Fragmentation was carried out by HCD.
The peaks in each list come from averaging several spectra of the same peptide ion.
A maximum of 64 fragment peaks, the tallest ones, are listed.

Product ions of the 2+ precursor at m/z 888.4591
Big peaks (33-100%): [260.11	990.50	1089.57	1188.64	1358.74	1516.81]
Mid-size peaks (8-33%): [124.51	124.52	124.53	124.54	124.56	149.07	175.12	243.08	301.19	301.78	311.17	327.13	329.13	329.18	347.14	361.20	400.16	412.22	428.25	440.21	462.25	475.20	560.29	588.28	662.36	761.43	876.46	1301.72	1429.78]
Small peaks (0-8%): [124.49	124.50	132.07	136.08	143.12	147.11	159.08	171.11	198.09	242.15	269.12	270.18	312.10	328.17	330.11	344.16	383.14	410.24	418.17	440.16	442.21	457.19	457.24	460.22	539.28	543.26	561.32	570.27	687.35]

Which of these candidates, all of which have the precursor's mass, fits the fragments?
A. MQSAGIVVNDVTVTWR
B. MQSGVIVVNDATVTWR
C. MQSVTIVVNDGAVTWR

MQSAGIVVNDVTVTWR, candidate A. Count the b and y ions that match: 20 for A, 9 for B and 8 for C.

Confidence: confident, 99%
Explained peaks:
  1188.64 y10
  1089.57 y9
  260.11 b2
  990.50 y8
  1358.74 y12
  1516.81 y14
  347.14 b3
  462.25 y3
  761.43 y6
  329.13 b3-H2O
  243.08 b2-NH3
  662.36 y5
  329.18 int. SAGI
  1429.78 y13
  175.12 y1
  1301.72 y11
  876.46 y7
  400.16 b4-H2O
  560.29 a6
  475.20 b5
  361.20 y2
  588.28 b6
  143.12 int. GI-CO
  561.32 y4
  570.27 b6-H2O
  242.15 int. AGI
  687.35 b7
  457.19 b5-H2O
  159.08 int. SA
  270.18 int. GIV
  171.11 int. GI
  330.11 b3-NH3
  418.17 b4
  344.16 int. QSAG